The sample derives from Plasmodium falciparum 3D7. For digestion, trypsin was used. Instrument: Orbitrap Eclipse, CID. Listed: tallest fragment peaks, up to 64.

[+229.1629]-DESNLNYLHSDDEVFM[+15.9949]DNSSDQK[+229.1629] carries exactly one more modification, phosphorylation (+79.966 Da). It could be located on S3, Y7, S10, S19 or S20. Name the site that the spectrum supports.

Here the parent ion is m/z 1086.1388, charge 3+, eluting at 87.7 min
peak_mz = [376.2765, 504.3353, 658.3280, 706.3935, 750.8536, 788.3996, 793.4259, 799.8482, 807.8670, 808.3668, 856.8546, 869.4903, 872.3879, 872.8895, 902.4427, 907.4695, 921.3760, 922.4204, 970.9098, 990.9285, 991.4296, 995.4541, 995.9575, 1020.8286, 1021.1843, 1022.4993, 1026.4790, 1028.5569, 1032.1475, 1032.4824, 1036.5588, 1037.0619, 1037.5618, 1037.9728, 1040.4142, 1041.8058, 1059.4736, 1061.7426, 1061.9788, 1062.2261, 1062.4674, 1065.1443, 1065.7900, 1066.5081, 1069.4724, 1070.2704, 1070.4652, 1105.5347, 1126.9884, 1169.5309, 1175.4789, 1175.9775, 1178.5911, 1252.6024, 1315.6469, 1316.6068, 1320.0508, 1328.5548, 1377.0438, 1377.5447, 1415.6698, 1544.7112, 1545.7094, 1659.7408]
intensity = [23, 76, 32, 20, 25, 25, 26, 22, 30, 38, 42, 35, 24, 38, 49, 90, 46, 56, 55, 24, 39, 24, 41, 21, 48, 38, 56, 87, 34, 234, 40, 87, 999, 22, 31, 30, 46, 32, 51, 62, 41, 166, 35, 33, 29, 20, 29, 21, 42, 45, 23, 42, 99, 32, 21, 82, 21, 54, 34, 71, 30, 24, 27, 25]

Site assignment: S10 ([+229.1629]-DESNLNYLHS[+79.9663]DDEVFM[+15.9949]DNSSDQK[+229.1629]). The fragment evidence, b9++ at 658.3280, b8 at 1178.5911 and b9 at 1315.6469, agrees with S10 but not with Y7. S10, not S3, is consistent with b9++ at 658.3280, b6 at 902.4427 and b8 at 1178.5911. Ion(s) y6 at 907.4695, b14++ at 970.9098 and y9 at 1316.6068: match for S10, no match for S19.

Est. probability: 99%
Labelled peaks:
- b8, 1178.5911
- y6, 907.4695
- y9, 1316.6068
- y2, 504.3353
- b21++ isotope, 1377.5447
- b14++, 970.9098
- b6, 902.4427
- b13++, 921.3760
- y8, 1169.5309
- b12++, 856.8546
- b17++ isotope, 1175.9775
- b15-H3PO4++ isotope, 995.9575
- y15-H3PO4++ isotope, 991.4296
- y7, 1022.4993
- b13-H3PO4++ isotope, 872.8895
- b12-H3PO4++ isotope, 808.3668
- b21++, 1377.0438
- b9++, 658.3280
- y9-CH4SO, 1252.6024
- y10, 1415.6698
- b12-H3PO4++, 807.8670
- y11 isotope, 1545.7094
- y5, 793.4259
- b5, 788.3996
- y12, 1659.7408
- y15-H3PO4++, 990.9285
- y11, 1544.7112
- b15-H3PO4++, 995.4541
- b13-H3PO4++, 872.3879
- b17++, 1175.4789
- y1, 376.2765
- y8-CH4SO, 1105.5347
- b9, 1315.6469
- y4, 706.3935